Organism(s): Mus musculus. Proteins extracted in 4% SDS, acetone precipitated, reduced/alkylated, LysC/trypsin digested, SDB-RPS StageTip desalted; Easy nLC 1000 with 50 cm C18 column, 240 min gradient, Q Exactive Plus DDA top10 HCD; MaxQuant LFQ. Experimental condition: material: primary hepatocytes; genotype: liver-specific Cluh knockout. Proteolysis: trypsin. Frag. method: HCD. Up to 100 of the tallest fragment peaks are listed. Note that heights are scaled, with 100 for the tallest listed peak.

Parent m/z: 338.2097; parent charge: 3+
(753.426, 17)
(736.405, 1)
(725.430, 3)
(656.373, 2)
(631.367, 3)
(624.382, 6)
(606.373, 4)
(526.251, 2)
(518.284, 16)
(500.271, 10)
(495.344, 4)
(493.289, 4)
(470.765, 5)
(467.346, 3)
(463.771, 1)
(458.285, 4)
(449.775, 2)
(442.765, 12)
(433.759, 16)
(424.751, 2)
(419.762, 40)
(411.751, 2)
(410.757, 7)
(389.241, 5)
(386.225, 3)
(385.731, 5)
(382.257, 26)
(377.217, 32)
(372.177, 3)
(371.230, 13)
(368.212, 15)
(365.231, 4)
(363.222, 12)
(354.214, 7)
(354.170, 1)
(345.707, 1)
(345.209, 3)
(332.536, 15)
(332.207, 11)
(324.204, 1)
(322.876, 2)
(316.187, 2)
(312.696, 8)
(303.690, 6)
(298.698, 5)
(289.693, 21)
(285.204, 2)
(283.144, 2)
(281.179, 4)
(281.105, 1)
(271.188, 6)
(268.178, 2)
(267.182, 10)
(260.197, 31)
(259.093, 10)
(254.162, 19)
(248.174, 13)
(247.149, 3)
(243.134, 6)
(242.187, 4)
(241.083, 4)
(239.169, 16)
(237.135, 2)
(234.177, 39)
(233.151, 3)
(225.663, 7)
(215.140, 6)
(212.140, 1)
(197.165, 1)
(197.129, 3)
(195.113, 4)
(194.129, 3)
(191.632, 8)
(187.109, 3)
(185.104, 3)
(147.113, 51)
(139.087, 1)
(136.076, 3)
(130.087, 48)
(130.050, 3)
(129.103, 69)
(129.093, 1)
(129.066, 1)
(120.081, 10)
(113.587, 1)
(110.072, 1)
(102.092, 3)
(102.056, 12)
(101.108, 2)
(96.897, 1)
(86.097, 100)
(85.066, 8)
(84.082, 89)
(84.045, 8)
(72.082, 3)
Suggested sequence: PRKIEELK (good, 85%); or PRKIEEIK (speculative, 15%)
Leucine and isoleucine cannot be told apart here.
Elemental formula: C45H81N13O13
Theoretical neutral mass: 1011.6077 Da
Error: -0.4 ppm
Intensity explained: 73%
Cleavages seen: 7 of 7
Neutral mass: 1011.607 Da
Order not shown by the fragments: none
Assigned peaks for the first candidate:
ion	m/z
immonium E-H2O	84.045
immonium K-NH3	84.082
immonium L/I	86.097
immonium K	101.108
immonium E	102.056
y(1)-H2O	129.103
y(1)-NH3	130.087
y(1)	147.113
b(3)++	191.632
int(IE-CO)	215.140
b(2)-NH3	237.135
b(4)-H2O++	239.169
int(EE-H2O)	241.083
y(2)-H2O	242.187
int(IE)	243.134
b(4)++	248.174
b(2)	254.162
int(EE)	259.093
y(2)	260.197
int(RK)	285.204
b(5)-H2O++	303.690
b(5)++	312.696
y(5)++	316.187
prec-H2O+++	332.207
prec-NH3+++	332.536
b(3)-NH3	365.231
b(6)-H2O++	368.212
y(3)-H2O	371.230
int(IEE)	372.177
b(6)++	377.217
b(3)	382.257
y(3)	389.241
b(7)-H2O++	424.751
b(7)++	433.759
y(7)-NH3++	449.775
y(7)++	458.285
a(4)	467.346
b(4)	495.344
y(4)-H2O	500.271
y(4)	518.284
b(5)-H2O	606.373
b(5)	624.382
y(5)	631.367
a(6)	725.430
b(6)-NH3	736.405
b(6)	753.426